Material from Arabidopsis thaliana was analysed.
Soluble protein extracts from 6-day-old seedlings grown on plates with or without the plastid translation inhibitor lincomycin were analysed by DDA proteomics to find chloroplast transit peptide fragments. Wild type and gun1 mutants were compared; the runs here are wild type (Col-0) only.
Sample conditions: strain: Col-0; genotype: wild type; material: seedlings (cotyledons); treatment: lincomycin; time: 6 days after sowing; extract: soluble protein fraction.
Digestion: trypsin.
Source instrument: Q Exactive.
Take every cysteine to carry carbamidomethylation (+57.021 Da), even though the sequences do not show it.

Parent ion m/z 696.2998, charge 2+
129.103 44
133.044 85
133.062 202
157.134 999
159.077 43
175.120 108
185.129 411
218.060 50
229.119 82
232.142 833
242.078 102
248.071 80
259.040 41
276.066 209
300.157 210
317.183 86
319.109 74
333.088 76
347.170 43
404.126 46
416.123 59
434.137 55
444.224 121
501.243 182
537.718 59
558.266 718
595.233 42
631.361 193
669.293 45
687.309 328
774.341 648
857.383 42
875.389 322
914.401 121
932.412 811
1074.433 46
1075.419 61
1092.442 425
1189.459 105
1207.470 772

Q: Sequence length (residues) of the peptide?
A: A total of 14 residues.

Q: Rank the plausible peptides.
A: AIDCGTSEGGPN(deam)GR
Chance of being right: 99%

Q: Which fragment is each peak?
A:
175.12 y1
232.14 y2
347.17 y3
444.22 y4
501.24 y5
558.27 y6
687.31 y7
774.34 y8
875.39 y9
932.41 y10
1092.44 y11
1207.47 y12
185.13 b2
300.16 b3
669.29 y7-H2O
857.38 y9-H2O
914.40 y10-H2O
1074.43 y11-H2O
1075.42 y11-NH3
537.72 y11-H2O^2
1189.46 y12-H2O
595.23 y12-H2O^2
157.13 a2
159.08 internal-GT
218.06 internal-CG
229.12 internal-ID
248.07 internal-DC-CO
276.07 internal-DC
319.11 internal-CGT
333.09 internal-DCG
434.14 internal-DCGT
133.04 immonium C(cam)

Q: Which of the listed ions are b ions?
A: b2 and b3.

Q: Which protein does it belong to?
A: 3'(2'),5'-bisphosphate nucleotidase 1 (SAL1, Q42546), residues 116 to 129 (shared; other genes: 2).